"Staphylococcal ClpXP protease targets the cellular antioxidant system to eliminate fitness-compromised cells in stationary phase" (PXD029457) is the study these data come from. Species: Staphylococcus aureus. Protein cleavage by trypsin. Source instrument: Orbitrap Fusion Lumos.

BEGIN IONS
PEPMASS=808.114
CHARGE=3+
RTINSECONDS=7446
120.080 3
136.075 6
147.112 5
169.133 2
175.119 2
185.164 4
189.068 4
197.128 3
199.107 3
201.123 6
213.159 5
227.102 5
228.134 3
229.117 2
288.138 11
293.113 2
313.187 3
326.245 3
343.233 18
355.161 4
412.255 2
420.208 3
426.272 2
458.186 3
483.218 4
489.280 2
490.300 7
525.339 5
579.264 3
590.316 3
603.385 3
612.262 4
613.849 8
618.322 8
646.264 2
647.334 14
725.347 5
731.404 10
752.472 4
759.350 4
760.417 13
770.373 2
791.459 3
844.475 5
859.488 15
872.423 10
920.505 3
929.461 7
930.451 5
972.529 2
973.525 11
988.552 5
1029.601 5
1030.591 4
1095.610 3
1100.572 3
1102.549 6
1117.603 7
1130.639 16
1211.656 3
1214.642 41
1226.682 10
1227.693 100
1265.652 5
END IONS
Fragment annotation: {"immonium F": 120.080, "y1+": 147.112, "a2+": 185.164, "b2+": 213.159, "int(LAQ)": 313.187, "b3+": 326.245, "y3+": 343.233, "int(PEQ)": 355.161, "int(LLAQ)": 426.272, "int(NLDD)": 458.186, "int(PEQQ)": 483.218, "y4+": 490.300, "b5+": 525.339, "y5+": 603.385, "int(PEQQE)": 612.262, "int(PEQQEL)": 725.347, "b7+": 752.472, "y13-H2O++": 770.373, "y8+": 988.552, "b10+": 1095.610, "y9-NH3+": 1100.572, "y9+": 1117.603, "y10+": 1214.642}
Rank 1: VLLAQINLDDLPEQQELFPVK (0.99)
Monoisotopic mass: 2421.3155 Da | Cleavages seen: 12 of 20 | Neutral mass: 2421.320 Da